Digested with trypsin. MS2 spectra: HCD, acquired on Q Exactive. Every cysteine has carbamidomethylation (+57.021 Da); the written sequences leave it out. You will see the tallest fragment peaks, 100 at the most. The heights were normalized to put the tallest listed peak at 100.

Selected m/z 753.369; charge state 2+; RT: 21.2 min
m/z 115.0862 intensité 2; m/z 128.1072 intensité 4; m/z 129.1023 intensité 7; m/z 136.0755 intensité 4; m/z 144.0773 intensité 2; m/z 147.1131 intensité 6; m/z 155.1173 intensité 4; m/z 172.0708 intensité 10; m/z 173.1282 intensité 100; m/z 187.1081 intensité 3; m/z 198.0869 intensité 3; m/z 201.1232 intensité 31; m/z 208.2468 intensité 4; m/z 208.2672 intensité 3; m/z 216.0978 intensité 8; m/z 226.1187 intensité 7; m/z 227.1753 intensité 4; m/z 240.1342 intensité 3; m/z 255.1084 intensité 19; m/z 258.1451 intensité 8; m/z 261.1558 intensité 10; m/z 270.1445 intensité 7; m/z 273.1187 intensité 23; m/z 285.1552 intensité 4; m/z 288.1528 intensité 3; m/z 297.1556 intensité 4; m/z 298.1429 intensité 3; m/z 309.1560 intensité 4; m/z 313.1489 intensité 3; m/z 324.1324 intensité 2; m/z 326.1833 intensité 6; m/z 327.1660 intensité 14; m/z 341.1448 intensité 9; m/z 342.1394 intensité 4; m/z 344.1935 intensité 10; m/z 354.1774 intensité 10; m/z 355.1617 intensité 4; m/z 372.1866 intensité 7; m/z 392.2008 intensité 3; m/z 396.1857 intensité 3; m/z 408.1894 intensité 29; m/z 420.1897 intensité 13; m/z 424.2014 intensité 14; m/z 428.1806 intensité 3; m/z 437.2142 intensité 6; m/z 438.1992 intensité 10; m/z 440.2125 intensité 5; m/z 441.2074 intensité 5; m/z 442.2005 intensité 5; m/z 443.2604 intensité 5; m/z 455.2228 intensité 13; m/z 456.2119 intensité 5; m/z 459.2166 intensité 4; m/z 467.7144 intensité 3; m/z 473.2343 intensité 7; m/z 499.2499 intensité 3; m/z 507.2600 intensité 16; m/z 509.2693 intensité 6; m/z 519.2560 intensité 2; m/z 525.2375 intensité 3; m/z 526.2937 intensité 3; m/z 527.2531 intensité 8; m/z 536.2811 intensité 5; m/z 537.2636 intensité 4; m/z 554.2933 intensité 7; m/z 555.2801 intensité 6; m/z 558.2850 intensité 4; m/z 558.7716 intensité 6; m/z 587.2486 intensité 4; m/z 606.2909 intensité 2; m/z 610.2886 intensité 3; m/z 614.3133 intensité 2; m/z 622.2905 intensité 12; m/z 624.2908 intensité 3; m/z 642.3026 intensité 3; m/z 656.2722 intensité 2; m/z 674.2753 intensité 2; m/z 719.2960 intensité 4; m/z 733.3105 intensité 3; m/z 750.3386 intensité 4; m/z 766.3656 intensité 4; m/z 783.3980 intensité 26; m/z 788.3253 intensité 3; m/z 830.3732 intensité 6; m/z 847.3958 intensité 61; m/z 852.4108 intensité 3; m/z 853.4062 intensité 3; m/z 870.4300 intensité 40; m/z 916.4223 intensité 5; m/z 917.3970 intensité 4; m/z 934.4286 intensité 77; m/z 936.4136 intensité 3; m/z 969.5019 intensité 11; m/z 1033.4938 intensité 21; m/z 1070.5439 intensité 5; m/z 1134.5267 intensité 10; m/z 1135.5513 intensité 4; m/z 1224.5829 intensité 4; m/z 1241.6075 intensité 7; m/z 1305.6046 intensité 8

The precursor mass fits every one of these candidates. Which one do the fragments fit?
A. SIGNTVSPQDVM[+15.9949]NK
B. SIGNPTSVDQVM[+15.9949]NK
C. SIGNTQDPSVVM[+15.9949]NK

A - SIGNTVSPQDVM[+15.9949]NK. A count of matched b and y ions gives 16 for A, 11 for B and 11 for C.

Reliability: 0.99
Fragment ions:
| m/z | ion |
|---|---|
| 129.1023 | y1-H2O |
| 144.0773 | int(GN-CO) |
| 147.1131 | y1 |
| 172.0708 | int(GN) |
| 173.1282 | a2 |
| 187.1081 | int(VS) |
| 198.0869 | int(NT-H2O) |
| 201.1232 | b2 |
| 216.0978 | int(NT) |
| 226.1187 | int(PQ) |
| 240.1342 | b3-H2O |
| 255.1084 | int(GNT-H2O) |
| 258.1451 | b3 |
| 261.1558 | y2 |
| 270.1445 | int(TVS-H2O) |
| 273.1187 | int(GNT) |
| 285.1552 | int(IGN) |
| 288.1528 | int(TVS) |
| 313.1489 | int(SPQ) |
| 341.1448 | int(PQD) |
| 344.1935 | a4 |
| 354.1774 | b4-H2O |
| 355.1617 | b4-NH3 |
| 372.1866 | b4 |
| 392.2008 | y7-CH4SO^2 |
| 408.1894 | y3 |
| 424.2014 | y7^2 |
| 440.2125 | int(PQDV) |
| 443.2604 | y4-CH4SO |
| 455.2228 | b5-H2O |
| 456.2119 | b5-NH3 |
| 467.7144 | y8^2 |
| 473.2343 | b5 |
| 507.2600 | y4 |
| 554.2933 | b6-H2O |
| 555.2801 | b6-NH3 |
| 558.2850 | y5-CH4SO |
| 558.7716 | y10-H2O^2 |
| 587.2486 | int(PQDVM[+15.9949]) |
| 622.2905 | y5 |
| 642.3026 | b7-NH3 |
| 733.3105 | y6-NH3 |
| 750.3386 | y6 |
| 783.3980 | y7-CH4SO |
| 830.3732 | y7-NH3 |
| 847.3958 | y7 |
| 870.4300 | y8-CH4SO |
| 916.4223 | y8-H2O |
| 917.3970 | y8-NH3 |
| 934.4286 | y8 |
| 969.5019 | y9-CH4SO |
| 1033.4938 | y9 |
| 1070.5439 | y10-CH4SO |
| 1241.6075 | y12-CH4SO |
| 1305.6046 | y12 |